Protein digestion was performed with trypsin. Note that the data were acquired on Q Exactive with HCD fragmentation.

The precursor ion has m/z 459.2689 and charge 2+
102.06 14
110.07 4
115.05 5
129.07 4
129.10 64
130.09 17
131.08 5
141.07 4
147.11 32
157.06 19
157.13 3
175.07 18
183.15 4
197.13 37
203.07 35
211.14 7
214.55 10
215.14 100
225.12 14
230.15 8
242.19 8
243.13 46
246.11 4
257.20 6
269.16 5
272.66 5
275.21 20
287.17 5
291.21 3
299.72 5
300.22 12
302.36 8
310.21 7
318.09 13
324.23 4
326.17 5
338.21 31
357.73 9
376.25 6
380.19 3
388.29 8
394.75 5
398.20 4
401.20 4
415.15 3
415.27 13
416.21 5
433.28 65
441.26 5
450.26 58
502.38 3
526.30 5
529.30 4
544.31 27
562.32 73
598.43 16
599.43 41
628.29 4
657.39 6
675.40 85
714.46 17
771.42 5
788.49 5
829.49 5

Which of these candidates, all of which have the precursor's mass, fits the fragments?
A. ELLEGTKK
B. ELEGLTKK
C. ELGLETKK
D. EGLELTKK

A - ELLEGTKK. Matched b and y ions by option: 11 for A, 9 for B, 9 for C and 6 for D.

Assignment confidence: secure
Explained peaks: [(102.06, "a1"), (129.10, "y1-H2O"), (130.09, "y1-NH3"), (147.11, "y1"), (215.14, "a2"), (225.12, "b2-H2O"), (230.15, "internal TK"), (243.13, "b2"), (257.20, "y2-H2O"), (269.16, "internal GTK-H2O"), (272.66, "y5-H2O++"), (275.21, "y2"), (287.17, "internal GTK"), (338.21, "y6++"), (376.25, "y3"), (394.75, "y7++"), (401.20, "internal LEGT"), (415.27, "y4-H2O"), (416.21, "internal EGTK"), (433.28, "y4"), (450.26, "precursor-H2O++"), (544.31, "y5-H2O"), (562.32, "y5"), (657.39, "y6-H2O"), (675.40, "y6"), (771.42, "b7"), (788.49, "y7")]